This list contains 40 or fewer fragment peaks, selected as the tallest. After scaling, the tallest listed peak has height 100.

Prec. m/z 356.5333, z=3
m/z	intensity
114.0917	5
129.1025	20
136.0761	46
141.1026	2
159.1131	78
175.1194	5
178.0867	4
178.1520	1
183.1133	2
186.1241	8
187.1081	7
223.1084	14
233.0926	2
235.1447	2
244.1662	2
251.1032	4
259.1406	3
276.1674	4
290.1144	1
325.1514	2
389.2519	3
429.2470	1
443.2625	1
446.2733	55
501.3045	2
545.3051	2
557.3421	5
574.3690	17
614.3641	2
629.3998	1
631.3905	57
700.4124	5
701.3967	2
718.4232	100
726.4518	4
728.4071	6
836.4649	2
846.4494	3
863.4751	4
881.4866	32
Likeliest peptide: SVYSGKGLTR
How sure: 99%
Formula: C46H78N14O15
Monoisotopic mass: 1066.5771 Da
Cleavages seen: 8 of 9
Species: Homo sapiens
Order taken from the database: S1-V2
Fragment ions:
136.0761 immonium Y
159.1131 a2
175.1194 y1
186.1241 y3-H2O^2
187.1081 b2
223.1084 int YS-CO
233.0926 int YS-H2O
251.1032 int YS
259.1406 y2-NH3
276.1674 y2
389.2519 y3
429.2470 y4-NH3
446.2733 y4
557.3421 y5-NH3
574.3690 y5
614.3641 y6-NH3
631.3905 y6
700.4124 y7-H2O
701.3967 y7-NH3
718.4232 y7
863.4751 y8-H2O
881.4866 y8

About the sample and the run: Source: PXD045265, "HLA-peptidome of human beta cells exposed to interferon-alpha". Species of origin: Homo sapiens. Recorded for this sample: strain: ECN90 beta-cell line; material: pancreatic beta cells; treatment: interferon-alpha; fraction: even HPLC fractions pool. No enzymatic digestion preceded the measurement of these peptides. The spectra were recorded on Q Exactive HF.